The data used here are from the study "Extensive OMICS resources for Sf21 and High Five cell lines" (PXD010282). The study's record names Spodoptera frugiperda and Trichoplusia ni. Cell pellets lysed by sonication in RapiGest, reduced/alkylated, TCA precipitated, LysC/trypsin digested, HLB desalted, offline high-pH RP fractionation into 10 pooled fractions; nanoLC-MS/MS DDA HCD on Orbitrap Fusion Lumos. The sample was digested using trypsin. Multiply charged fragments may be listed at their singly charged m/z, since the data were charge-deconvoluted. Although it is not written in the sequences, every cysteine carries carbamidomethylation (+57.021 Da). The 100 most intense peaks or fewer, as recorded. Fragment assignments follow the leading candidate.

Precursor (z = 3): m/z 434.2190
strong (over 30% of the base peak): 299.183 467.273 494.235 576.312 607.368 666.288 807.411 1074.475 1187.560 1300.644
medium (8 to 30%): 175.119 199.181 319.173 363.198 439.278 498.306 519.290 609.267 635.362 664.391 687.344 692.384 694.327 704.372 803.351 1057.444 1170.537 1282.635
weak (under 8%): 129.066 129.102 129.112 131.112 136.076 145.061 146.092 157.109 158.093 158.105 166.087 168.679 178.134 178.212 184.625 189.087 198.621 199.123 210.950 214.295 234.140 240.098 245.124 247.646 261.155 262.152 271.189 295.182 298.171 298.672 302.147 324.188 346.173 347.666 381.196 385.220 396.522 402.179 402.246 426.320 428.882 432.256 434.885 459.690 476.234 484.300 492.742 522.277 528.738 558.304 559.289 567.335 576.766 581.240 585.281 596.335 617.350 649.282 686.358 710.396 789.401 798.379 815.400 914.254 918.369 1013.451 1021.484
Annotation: y1 +R 175.119 | y2 +S 262.152 | y3 +T 363.198 | y4 +M 494.235 | y5 +D 609.267 | y6 +G 666.288 | y7 +H 803.351 | y7^2+ 402.179 | y8 +D 918.369 | y8^2+ 459.690 | y9 +R 1074.475 | y10 +I 1187.560 | y10^3+ 396.522 | b4 498.306 | b5 +H 635.362 | b6 +G 692.384 | b7 +D 807.411 | y1-H2O 157.109 | y1-NH3 158.093 | y2-NH3 245.124 | y3-NH3 346.173 | y4-H2O 476.234 | y9-NH3 1057.444 | y9-H2O^2+ 528.738 | y10-NH3 1170.537 | y10-H2O^2+ 585.281 | b5-H2O 617.350 | b7-H2O 789.401 | b9-H2O 1021.484 | a2 199.181 | a5 607.368 | a6 664.391 | precursor 1300.644 | TS internal 189.087 | IRD internal 385.220 | IRDH internal 522.277
Putative peptide: IIRDHGDMTSR (confidence 99%)
Modifications: none
Share of listed intensity explained: 65%
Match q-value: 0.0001
Neutral mass: 1299.635 Da
Stretches of unproven order: none